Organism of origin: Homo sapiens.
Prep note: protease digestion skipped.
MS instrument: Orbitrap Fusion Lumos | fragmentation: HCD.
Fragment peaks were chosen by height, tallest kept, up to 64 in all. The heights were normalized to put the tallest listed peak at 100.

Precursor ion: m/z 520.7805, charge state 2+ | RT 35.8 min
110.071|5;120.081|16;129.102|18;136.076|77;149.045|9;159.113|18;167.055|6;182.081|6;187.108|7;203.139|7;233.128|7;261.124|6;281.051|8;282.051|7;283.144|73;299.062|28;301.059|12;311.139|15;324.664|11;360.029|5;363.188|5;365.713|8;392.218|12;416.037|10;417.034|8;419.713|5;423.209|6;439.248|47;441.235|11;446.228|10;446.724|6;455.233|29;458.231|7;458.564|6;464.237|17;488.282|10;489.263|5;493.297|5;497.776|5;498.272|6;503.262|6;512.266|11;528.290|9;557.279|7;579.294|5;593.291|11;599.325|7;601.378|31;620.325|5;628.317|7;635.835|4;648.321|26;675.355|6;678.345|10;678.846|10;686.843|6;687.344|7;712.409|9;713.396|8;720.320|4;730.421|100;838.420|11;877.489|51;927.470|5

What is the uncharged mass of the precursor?
Take the m/z, subtract 1.00728, multiply what remains by 2, and you get 1039.546 Da.

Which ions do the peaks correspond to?
203.139 [y2 +AL], 601.378 [y5 +NRK], 730.421 [y6 +E], 365.713 [y6++], 877.489 [y7 +F], 439.248 [y7++], 311.139 [b2 +YF], 838.420 [b6], 419.713 [b6++], 455.233 [b7++ +A], 712.409 [y6-H2O], 713.396 [y6-NH3], 446.228 [b7-H2O++], 283.144 [a2], 512.266 [parent-NH3++], 528.290 [int. ENRK], 120.081 [imm(F)], 136.076 [imm(Y)]

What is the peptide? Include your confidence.
YFENRKAL
Certainty: 98%
Other possibilities: none close